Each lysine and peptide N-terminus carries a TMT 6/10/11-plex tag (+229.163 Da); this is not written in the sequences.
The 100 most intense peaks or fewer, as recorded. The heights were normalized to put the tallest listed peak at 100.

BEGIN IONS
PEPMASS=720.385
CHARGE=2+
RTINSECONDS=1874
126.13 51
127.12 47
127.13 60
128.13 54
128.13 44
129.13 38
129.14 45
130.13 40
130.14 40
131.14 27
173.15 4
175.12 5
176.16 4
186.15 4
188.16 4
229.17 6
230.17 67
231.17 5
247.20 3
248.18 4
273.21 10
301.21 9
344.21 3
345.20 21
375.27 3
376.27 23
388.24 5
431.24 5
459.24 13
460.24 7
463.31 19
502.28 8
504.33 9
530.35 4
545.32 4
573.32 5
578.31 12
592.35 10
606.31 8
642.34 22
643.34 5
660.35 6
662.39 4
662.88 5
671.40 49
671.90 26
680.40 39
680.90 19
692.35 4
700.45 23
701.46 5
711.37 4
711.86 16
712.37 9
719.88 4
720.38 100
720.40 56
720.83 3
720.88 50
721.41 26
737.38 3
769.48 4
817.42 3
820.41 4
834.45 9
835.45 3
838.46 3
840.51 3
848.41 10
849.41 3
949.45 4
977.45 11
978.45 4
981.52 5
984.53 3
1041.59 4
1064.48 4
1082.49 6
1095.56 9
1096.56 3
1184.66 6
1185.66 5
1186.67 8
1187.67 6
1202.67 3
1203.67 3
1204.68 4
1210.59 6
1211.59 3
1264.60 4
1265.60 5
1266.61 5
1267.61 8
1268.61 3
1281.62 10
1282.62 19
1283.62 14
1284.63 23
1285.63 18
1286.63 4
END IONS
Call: DNFNQESK
Probability: 0.90
Molecular formula: C56[13C]8H100N14[15N]2O21
Calculated mass: 1438.7458 Da
Intensity explained: 61%
Bond coverage: 6 of 7
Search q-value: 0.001
Protein match: Neprilysin-1 (Nep1, Q9W436)
Identified fragments: 720.38: p++; 230.17: whole tag; 127.13: reporter; 128.13: reporter; 126.13: reporter; 720.88: p++ iso1; 127.12: reporter; 129.14: reporter; 128.13: reporter; 130.14: reporter; 130.13: reporter; 129.13: reporter; 131.14: reporter; 376.27: y1+; 345.20: b1+; 463.31: y2+; 711.86: p-NH3++; 459.24: b2+; 578.31: a3+; 977.45: b6+; 848.41: b5+; 592.35: y3+; 1095.56: y7+; 834.45: y5+; 712.37: p-NH3++ iso1; 606.31: b3+; 460.24: b2+ iso1; 981.52: y6+; 431.24: a2+; 231.17: whole tag iso1; 978.45: b6+ iso1; 711.37: p-H2O++; 1064.48: b7+; 949.45: a6+; 820.41: a5+; 1096.56: y7+ iso1; 817.42: y5-NH3+; 849.41: b5+ iso1; 835.45: y5+ iso1

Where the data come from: In terms of species, the sample is from Drosophila melanogaster. Experimental condition: run type: fraction series; strain: w1118; material: thorax (skeletal muscle), male; mixed conditions: age 1 week and 8 weeks; fraction: 4. Protease for the digest: trypsin. Recorded with HCD fragmentation (instrument: Orbitrap Fusion).